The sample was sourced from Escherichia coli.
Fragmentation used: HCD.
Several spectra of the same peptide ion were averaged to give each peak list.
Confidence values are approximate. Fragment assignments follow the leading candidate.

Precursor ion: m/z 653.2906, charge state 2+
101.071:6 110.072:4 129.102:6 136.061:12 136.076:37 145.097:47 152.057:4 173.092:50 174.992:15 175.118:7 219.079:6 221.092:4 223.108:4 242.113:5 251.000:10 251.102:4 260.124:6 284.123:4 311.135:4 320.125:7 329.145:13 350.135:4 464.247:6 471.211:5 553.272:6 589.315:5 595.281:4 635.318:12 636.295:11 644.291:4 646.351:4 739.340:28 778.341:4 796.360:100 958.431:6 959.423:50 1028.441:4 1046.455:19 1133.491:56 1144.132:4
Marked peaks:
- y1+, 175.118
- y4+, 464.247
- y5+, 595.281
- y7+, 739.340
- y8+, 796.360
- y9+, 959.423
- y10+, 1046.455
- y11+, 1133.491
- b2+, 173.092
- b3+, 260.124
- y9-H2O++, 471.211
- y10-H2O+, 1028.441
- b3-H2O+, 242.113
- b4-H2O+, 329.145
- a2+, 145.097
- MS internal, 219.079
- YG internal, 221.092
- SY-CO internal, 223.108
- SY internal, 251.102
- MST internal, 320.125
- immonium Y, 136.076
Proposed sequence: TASSYGSGMSTTR (99%)
PTMs: none
Chemical formula: C51H84N16O22S
Matched intensity: 79%
Protein: Hypoxanthine phosphoribosyltransferase (hpt, P0A9M2)
Residues whose order the peaks leave open: T1-A2, S7-G8, S10-T12